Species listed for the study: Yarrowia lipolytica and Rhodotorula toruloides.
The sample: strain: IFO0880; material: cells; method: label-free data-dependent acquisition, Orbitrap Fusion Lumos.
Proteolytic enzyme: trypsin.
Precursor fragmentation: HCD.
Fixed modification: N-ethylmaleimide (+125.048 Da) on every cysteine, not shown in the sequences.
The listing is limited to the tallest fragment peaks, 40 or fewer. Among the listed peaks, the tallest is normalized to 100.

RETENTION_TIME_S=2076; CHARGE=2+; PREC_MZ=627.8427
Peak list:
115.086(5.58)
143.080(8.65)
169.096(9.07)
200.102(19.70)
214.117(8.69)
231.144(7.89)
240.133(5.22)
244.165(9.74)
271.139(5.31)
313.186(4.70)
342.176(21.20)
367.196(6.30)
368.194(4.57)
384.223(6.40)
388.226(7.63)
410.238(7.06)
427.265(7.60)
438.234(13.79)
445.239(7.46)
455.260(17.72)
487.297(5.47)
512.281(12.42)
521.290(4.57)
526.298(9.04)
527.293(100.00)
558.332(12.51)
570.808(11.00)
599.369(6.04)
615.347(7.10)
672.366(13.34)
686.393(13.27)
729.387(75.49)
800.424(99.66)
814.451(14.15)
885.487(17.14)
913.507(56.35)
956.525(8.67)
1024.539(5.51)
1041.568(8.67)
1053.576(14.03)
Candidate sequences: {"AAAQLAGGGLGGSPK": "firm, 99%"}
Modifications: none | Calculated monoisotopic mass: 1253.6728 Da | Precursor error: -1.6 ppm | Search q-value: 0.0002 | Neutral mass: 1253.671 Da
Assignments: 800.424 y10, 729.387 y9, 913.507 y11, 342.176 b4, 200.102 internal AQ, 455.260 b5, 438.234 b5-17, 672.366 y8, 512.281 y12-18^2+, 244.165 y2, 526.298 b6, 214.117 b3, 1041.568 y12, 143.080 b2, 427.265 a5, 445.239 y5, 615.347 y7, 384.223 internal AAQL, 115.086 a2, 1024.539 y12-17, 271.139 internal AAQ, 313.186 y3-18, 521.290 y12^2+
Probably co-isolated: ISPAAQQAVAAAR (2+, m/z 627.35): 388.226 y4, 487.297 y5, 558.332 y6, 686.393 y7, 814.451 y8, 885.487 y9, 956.525 y10, 1053.576 y11